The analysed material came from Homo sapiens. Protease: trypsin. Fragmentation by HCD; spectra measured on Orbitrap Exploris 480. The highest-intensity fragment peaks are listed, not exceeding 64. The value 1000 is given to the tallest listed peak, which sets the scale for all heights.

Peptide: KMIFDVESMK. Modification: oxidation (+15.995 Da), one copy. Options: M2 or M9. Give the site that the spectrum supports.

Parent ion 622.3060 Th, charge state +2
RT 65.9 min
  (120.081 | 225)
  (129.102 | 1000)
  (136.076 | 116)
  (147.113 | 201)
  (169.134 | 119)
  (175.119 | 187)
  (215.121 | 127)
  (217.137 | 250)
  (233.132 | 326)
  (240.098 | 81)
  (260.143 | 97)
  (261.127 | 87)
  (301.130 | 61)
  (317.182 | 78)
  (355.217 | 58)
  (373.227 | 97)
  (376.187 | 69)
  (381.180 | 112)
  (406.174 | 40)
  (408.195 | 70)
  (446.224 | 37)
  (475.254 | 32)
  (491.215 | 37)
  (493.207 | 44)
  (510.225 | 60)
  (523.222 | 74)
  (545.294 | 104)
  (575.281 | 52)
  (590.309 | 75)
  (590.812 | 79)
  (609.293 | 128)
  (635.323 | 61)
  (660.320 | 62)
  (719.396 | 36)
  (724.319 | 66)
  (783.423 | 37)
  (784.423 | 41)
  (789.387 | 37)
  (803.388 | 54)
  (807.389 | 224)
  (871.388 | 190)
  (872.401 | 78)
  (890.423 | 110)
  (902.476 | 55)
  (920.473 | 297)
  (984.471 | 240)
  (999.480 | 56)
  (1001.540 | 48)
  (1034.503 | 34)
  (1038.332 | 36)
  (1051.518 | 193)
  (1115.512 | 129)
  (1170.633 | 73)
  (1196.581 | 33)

y(5) at 609.293, y(7) at 871.388 and y(8) at 984.471 will fit M9 but will not fit M2. The answer is M9, corresponding to KMIFDVESM[Oxidation]K.

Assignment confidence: very high, 99%
Assigned peaks: 120.081 immonium F, 129.102 y(1)-H2O, 147.113 y(1), 260.143 b(2), 317.182 y(3)-CH4SO, 355.217 b(3)-H2O, 373.227 b(3), 376.187 IFD internal, 381.180 y(3), 446.224 y(4)-CH4SO, 475.254 IFDV internal, 491.215 FDVE internal, 510.225 y(4), 545.294 y(5)-CH4SO, 590.309 precursor-CH4SO++, 590.812 precursor-CH4SO++ isotope, 609.293 y(5), 635.323 b(5), 660.320 y(6)-CH4SO, 724.319 y(6), 807.389 y(7)-CH4SO, 871.388 y(7), 920.473 y(8)-CH4SO, 984.471 y(8), 1051.518 y(9)-CH4SO, 1115.512 y(9)